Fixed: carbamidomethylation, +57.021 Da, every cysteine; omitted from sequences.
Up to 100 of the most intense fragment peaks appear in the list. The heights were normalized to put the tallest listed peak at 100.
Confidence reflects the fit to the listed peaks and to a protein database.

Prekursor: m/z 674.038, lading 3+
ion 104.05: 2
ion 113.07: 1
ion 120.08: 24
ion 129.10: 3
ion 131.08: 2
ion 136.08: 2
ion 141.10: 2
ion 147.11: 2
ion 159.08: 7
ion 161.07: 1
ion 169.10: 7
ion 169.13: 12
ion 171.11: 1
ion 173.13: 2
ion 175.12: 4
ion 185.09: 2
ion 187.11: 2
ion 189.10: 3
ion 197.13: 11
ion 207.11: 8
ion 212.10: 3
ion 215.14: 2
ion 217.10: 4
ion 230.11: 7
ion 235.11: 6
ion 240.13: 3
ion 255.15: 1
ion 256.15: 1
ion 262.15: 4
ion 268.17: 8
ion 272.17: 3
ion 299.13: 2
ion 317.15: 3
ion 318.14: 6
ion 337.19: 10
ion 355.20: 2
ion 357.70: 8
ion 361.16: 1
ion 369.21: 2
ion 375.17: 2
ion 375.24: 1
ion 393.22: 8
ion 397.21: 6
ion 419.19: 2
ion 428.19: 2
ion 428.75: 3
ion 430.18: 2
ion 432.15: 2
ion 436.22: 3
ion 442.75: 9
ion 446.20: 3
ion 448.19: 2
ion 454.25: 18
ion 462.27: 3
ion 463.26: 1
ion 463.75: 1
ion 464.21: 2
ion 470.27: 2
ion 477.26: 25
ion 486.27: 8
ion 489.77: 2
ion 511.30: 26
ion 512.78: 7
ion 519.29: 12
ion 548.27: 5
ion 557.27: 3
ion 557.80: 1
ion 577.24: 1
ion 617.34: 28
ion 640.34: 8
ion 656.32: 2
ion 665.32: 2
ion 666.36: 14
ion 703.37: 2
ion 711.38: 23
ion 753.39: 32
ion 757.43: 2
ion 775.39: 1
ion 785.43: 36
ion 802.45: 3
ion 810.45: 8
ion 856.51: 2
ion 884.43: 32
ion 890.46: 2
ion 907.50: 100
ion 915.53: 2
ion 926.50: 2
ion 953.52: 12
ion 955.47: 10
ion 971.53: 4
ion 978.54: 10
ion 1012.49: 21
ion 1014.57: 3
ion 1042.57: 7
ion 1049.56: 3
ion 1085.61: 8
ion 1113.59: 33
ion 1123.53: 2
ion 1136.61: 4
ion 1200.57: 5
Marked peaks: 907.50: y9, 785.43: b7, 617.34: b5, 511.30: y5, 477.26: b9-H2O++, 120.08: imm(F), 711.38: y7, 454.25: y9++, 953.52: b9-H2O, 169.13: int. PV-CO, 197.13: int. PV, 337.19: int. PAAP, 978.54: y10, 442.75: b8++, 810.45: y8, 357.70: b6++, 640.34: y6, 393.22: b7++, 268.17: int. PAV, 486.27: b9++, 169.10: int. PA, 512.78: b10-H2O++, 1042.57: b10, 230.11: int. SAA, 159.08: int. SA, 397.21: int. PVAE, 1136.61: y12, 175.12: y1, 971.53: b9, 272.17: y2, 212.10: int. SAA-H2O, 240.13: int. AAP, 489.77: y10++, 470.27: b4, 187.11: int. VS, 141.10: int. PA-CO, 131.08: int. SA-CO, 355.20: int. PAVS, 256.15: y5++, 171.11: int. AV, 255.15: y2-NH3
Proposed sequence: RIEAFPAVSAAPVAEPAAPR [0.99]
Mods: none
Theoretical neutral mass: 2019.0902 Da
Intensity explained: 62%
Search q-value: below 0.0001
Measured neutral mass: 2019.092 Da
Order taken from the database: R1-A4, P16-A18
Apparently also in the isolation window: FSTGAMSFGSISR (2+), giving 235.11: b2, 262.15: y2, 375.24: y3, 462.27: y4, 464.21: b5, 519.29: y5, 666.36: y6, 753.39: y7, 884.43: y8, 955.47: y9, 1012.49: y10, 1200.57: y12

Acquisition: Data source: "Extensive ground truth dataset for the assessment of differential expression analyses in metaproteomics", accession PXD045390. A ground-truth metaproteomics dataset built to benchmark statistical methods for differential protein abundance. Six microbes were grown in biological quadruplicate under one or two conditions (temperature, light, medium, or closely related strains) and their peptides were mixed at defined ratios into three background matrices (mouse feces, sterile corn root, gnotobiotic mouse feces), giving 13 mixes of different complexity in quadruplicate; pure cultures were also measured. Protease used: trypsin. These are HCD spectra acquired on Orbitrap Exploris 480.